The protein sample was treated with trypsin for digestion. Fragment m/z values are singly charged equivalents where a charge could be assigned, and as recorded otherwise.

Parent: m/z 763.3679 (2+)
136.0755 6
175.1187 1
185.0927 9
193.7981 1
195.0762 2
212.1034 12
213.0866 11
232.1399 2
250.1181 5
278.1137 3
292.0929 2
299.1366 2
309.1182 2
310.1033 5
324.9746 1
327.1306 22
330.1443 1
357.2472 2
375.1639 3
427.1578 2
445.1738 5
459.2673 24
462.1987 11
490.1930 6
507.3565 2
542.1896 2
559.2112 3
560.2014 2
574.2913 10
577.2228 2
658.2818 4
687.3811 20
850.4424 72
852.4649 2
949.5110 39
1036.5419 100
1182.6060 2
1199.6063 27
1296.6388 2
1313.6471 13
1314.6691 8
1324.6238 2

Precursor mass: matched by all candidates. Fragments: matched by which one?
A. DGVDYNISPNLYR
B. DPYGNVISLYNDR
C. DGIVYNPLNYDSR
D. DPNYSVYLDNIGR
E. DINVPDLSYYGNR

Chosen: D (DPNYSVYLDNIGR). The matched b and y ions number 1 for A, 3 for B, 1 for C, 14 for D and 1 for E.

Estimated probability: 99%
Marked peaks: 136.0755 Imm-Y, 175.1187 y1, 185.0927 a2, 195.0762 b2-H2O, 212.1034 internal PN, 213.0866 b2, 232.1399 y2, 250.1181 internal NY-CO, 278.1137 internal NY, 299.1366 a3, 309.1182 b3-H2O, 310.1033 b3-NH3, 327.1306 b3, 375.1639 internal PNY, 459.2673 y4, 462.1987 a4, 490.1930 b4, 559.2112 b5-H2O, 560.2014 b5-NH3, 574.2913 y5, 577.2228 b5, 658.2818 b6-H2O, 687.3811 y6, 850.4424 y7, 949.5110 y8, 1036.5419 y9, 1199.6063 y10, 1313.6471 y11